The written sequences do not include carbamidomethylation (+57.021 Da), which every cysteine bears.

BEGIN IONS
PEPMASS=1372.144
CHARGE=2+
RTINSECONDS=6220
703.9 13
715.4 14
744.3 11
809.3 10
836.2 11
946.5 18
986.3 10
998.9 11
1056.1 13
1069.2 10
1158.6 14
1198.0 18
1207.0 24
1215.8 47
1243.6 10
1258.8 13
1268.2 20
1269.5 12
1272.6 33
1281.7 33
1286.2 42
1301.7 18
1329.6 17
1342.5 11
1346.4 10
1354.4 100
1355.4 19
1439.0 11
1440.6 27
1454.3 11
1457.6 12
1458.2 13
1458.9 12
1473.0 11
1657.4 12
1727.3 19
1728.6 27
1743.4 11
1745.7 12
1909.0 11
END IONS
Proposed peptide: YSNIGSVDYSTVGETNGYLSNILGGY
Estimated probability: 60%
What each peak is:
- 703.9: b7-17
- 836.2: y8 or b8
- 1056.1: y10
- 1069.2: b10-17
- 1268.2: b12-18
- 1286.2: b12
- 1454.3: b14-18
- 1457.6: y14
- 1657.4: y16
- 1727.3: b17-17 or y17-17

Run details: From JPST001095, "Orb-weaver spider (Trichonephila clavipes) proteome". Sample organism: Trichonephila clavipes. The sample: material: dragline silk. Protein cleavage by trypsin. Data were collected on LTQ Orbitrap. The fragment scans are low resolution (about ±0.5 m/z).